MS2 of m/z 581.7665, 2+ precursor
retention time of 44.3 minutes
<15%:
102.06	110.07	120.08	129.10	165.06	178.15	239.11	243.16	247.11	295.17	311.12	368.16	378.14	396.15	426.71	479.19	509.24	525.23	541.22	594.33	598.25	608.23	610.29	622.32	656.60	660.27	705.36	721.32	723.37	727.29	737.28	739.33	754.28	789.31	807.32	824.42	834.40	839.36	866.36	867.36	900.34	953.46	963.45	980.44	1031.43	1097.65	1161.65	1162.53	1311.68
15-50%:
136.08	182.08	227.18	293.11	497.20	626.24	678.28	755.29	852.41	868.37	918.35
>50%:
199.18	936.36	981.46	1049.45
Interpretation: LLEEHTEEY [0.99]
Molecular formula: C51H75N11O20; Matched intensity: 73%; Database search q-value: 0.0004; Precursor neutral mass: 1161.518 Da; Order not shown by the fragments: none
Peaks accounted for:
y1	182.08
y2	311.12
y4	541.22
y5	678.28
y6	807.32
y7	936.36
y8	1049.45
y8^2	525.23
b2	227.18
b5	622.32
b6	723.37
b7	852.41
b7^2	426.71
b8	981.46
y2-H2O	293.11
y5-H2O	660.27
y6-H2O	789.31
y7-H2O	918.35
y8-H2O	1031.43
b6-H2O	705.36
b7-H2O	834.40
b8-H2O	963.45
a2	199.18
a5	594.33
a7	824.42
a8	953.46
parent	1162.53
int(HT)	239.11
int(EHT)	368.16
int(EEH-H2O)	378.14
int(EEH)	396.15
int(EEHT)	497.20
int(LEEH)	509.24
immonium E	102.06
immonium H	110.07
immonium Y	136.08

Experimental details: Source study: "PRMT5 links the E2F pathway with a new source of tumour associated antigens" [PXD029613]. The sample under study is from Homo sapiens. Experimental condition: strain: HCT116; material: colon cancer cells. The peptides under study were measured in the absence of a protease digestion step. Instrument: Orbitrap Fusion Lumos.